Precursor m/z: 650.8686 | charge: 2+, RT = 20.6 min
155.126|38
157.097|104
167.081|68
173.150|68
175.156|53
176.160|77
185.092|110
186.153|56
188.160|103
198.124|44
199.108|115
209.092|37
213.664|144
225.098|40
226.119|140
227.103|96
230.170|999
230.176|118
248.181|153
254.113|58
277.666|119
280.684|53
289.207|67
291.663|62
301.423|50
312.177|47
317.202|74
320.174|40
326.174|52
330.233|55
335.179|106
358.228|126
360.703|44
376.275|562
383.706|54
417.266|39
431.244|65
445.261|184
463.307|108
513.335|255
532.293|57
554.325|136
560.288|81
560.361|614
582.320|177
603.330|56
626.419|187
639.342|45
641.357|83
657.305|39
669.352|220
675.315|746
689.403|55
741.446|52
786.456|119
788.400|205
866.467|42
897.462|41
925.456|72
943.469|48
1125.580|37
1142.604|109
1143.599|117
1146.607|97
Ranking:
1. [TMT6plex]-SNEDLHK[TMT6plex] (confidence 0.99)
PTMs: a TMT 6/10/11-plex tag on the N-terminus and a TMT 6/10/11-plex tag on K7; Theoretical neutral mass: 1299.7189 Da; Precursor error: +2.9 ppm; Explained intensity: 43%; Bonds covered: 6 of 6; Observed mass: 1299.723 Da; Residues the ladder does not order: none
Matched peaks: 376.28 y1 | 513.34 y2 | 626.42 y3 | 741.45 y4 | 317.20 b1 | 431.24 b2 | 560.29 b3 | 675.32 b4 | 788.40 b5 | 925.46 b6 | 657.31 b4-H2O | 289.21 a1 | 532.29 a3 | 897.46 a6 | 230.17 cleaved tag
Probable second peptide in the scan: [TMT6plex]-QSHSPQPSSPEPSK[TMT6plex] (3+), giving 445.26 b2 | 463.31 y2 | 560.36 y3 | 582.32 b3 | 669.35 b4 | 689.40 y4 | 786.46 y5

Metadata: Biological source: Mus musculus. Experimental condition: run type: fraction series; material: hippocampus; time: 12 months of age; extract: RIPA-insoluble fraction (8 M urea, 2% SDS); tmt mix: wild type and N40K transgenic; fraction: 29. Enzyme: trypsin. Setup: Q Exactive HF, HCD.